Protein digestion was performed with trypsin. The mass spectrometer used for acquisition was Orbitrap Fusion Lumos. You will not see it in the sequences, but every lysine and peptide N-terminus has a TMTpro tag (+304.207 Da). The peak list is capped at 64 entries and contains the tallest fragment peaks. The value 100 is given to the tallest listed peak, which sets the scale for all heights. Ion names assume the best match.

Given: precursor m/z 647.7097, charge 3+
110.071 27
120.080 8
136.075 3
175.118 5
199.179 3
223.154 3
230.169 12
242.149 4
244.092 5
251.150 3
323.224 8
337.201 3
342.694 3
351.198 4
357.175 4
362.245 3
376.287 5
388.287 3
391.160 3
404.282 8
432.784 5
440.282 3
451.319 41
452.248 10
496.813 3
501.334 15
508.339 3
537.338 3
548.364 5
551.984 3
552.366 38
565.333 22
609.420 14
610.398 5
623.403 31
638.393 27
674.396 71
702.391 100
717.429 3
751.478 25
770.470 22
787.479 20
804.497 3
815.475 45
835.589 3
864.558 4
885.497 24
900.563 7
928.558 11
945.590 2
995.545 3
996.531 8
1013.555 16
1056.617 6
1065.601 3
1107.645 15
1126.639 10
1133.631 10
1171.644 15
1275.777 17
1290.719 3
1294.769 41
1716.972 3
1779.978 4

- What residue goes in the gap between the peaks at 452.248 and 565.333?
  The gap amounts to 113.085; the matching residue is leucine or isoleucine (L/I) at residue mass 113.084.

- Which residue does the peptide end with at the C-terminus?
  It is lysine (K).

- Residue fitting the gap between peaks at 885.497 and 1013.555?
  Delta = 128.058; match: glutamine (Q) (residue mass 128.059).

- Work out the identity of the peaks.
  110.071 -> imm H, 120.080 -> imm F, 223.154 -> internal LH-28, 242.149 -> internal IQ, 244.092 -> internal QD, 251.150 -> internal LH, 342.694 -> b3-18^2+, 357.175 -> internal IQD, 391.160 -> internal QDF, 451.319 -> y1, 452.248 -> b1, 501.334 -> b2-64, 537.338 -> a2, 552.366 -> y2, 565.333 -> b2, 623.403 -> y3, 638.393 -> b3-64, 674.396 -> a3, 702.391 -> b3, 751.478 -> b4-64, 770.470 -> y4, 787.479 -> a4, 815.475 -> b4, 864.558 -> b5-64, 885.497 -> y5, 900.563 -> a5, 928.558 -> b5, 995.545 -> y6-18, 996.531 -> y6-17, 1013.555 -> y6, 1056.617 -> b6, 1107.645 -> b7-64, 1126.639 -> y7, 1171.644 -> b7

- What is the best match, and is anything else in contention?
  1) M[Oxidation]LHLIQDFATK, 99%